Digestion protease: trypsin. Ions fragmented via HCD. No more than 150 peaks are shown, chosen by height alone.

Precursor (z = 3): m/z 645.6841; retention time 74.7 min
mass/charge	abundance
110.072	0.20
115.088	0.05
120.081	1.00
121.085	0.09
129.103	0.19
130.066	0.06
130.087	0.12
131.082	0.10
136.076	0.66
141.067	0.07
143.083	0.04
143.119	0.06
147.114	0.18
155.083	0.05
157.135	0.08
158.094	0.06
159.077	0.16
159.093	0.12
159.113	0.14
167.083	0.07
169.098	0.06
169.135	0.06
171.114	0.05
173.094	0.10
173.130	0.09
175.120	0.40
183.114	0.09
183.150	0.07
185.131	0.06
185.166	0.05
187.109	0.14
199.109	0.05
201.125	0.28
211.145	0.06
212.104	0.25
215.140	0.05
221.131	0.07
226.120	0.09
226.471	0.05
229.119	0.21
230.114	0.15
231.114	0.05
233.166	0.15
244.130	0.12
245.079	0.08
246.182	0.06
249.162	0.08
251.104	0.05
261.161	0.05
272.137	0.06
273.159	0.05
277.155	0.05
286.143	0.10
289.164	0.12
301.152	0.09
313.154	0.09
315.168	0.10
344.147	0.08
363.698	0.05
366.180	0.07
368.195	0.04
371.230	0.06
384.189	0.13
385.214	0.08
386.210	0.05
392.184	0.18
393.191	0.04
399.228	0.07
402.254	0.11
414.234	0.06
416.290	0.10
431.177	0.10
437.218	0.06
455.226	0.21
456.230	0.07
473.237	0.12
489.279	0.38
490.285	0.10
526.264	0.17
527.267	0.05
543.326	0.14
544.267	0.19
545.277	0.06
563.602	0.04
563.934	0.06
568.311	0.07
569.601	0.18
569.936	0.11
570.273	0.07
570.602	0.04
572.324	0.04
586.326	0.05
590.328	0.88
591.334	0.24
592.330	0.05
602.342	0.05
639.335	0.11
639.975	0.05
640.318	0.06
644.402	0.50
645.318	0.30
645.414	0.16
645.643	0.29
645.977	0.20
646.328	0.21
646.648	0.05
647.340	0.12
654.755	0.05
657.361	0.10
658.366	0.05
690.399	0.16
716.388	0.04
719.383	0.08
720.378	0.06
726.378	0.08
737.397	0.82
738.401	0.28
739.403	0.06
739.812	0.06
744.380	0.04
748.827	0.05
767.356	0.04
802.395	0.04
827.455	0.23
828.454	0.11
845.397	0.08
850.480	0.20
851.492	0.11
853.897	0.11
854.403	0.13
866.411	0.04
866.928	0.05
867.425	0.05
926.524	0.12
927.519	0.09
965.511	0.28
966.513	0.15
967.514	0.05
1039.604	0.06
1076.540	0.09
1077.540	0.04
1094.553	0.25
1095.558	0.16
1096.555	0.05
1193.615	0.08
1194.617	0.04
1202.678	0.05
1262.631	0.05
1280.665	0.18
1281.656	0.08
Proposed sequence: LDYLDLYLVHFPVATR (99%)
PTMs: none
Calculated mass: 1934.0302 Da
Mass error: +0.1 ppm
Intensity explained: 21%
Backbone bonds with an ion: 9 of 15
Observed mass: 1934.030 Da
Ion assignments: y1 at 175.12 | y5 at 543.33 | y6 at 690.40 | y7 at 827.46 | y7 2+ at 414.23 | y8 at 926.52 | y9 at 1039.60 | y10 at 1202.68 | b2 at 229.12 | b3 at 392.18 | y1-NH3 at 158.09 | a2 at 201.13 | immonium H at 110.07 | immonium F at 120.08 | immonium Y at 136.08 | immonium F iso1 at 121.09 | b3 iso1 at 393.19 | y7 iso1 at 828.45
Apparently also in the isolation window: ASAATAAISVEDLFTSLNR [z=3] - b2 at 159.08 | b3 at 230.11 | y2 at 289.16 | b4 at 301.15 | b6 at 473.24 | y4 at 489.28 | y5 at 590.33 | b8 at 657.36 | y6 at 737.40 | y7 at 850.48 | y8 at 965.51 | y9 at 1094.55 | y10 at 1193.62